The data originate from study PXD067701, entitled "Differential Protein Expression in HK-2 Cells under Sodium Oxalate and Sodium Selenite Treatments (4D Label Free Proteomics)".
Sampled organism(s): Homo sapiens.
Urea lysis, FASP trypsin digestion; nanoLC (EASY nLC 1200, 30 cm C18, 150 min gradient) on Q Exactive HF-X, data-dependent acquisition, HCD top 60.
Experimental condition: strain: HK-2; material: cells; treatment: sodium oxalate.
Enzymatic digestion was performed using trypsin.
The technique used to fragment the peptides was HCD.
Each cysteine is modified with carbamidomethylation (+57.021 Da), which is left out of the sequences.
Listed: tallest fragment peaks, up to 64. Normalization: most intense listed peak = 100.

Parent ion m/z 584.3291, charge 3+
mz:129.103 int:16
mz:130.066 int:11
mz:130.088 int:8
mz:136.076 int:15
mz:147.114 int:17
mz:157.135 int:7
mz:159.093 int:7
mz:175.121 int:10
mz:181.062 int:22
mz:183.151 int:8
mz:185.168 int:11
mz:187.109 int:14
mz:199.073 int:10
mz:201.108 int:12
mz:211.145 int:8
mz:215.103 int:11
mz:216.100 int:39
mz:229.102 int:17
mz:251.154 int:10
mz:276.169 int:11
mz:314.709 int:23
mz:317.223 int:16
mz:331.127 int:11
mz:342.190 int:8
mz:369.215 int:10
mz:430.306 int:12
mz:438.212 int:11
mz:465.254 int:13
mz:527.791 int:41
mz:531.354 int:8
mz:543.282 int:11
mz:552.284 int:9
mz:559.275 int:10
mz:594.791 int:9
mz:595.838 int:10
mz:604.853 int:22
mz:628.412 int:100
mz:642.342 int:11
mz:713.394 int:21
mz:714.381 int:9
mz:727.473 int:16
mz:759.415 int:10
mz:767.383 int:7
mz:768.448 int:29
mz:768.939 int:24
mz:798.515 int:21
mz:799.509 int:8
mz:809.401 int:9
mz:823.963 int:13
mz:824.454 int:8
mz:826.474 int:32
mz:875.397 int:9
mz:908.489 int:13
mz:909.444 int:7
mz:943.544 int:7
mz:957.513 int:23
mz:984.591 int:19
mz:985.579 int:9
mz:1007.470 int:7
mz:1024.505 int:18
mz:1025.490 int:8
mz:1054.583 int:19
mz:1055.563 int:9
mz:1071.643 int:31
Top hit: SQDVLHSWAVPTLGLK
Match probability: 99%
Other candidates: none
Modified residues: none | Molecular formula: C80H127N21O23 | Precursor mass error: +13.7 ppm | Matched intensity: 54% | Bonds covered: 12 of 15 | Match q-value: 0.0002 | Protein's organism: Homo sapiens | Termini: one end was not made by the enzyme | Order not fixed by the main ion series: S1-Q2, V4-L5, G14-L15
Assigned peaks: 628.412 is y6 | 216.100 is b2 | 1071.643 is y10 | 768.448 is y14^2+ | 314.709 is y6^2+ | 604.853 is y11^2+ | 798.515 is y8 | 984.591 is y9 | 1054.583 is y10-NH3 | 1024.505 is b9 | 147.114 is y1 | 129.103 is y1-H2O | 727.473 is y7 | 317.223 is y3 | 187.109 is internal DV-CO | 823.963 is y15-NH3^2+ | 430.306 is y4 | 543.282 is b5 | 331.127 is b3 | 215.103 is internal DV | 251.154 is internal LH | 199.073 is b2-NH3 | 595.838 is y11-H2O^2+ | 369.215 is internal AVPT | 531.354 is y5 | 130.088 is y1-NH3 | 1007.470 is b9-NH3 | 159.093 is imm. W | 767.383 is b7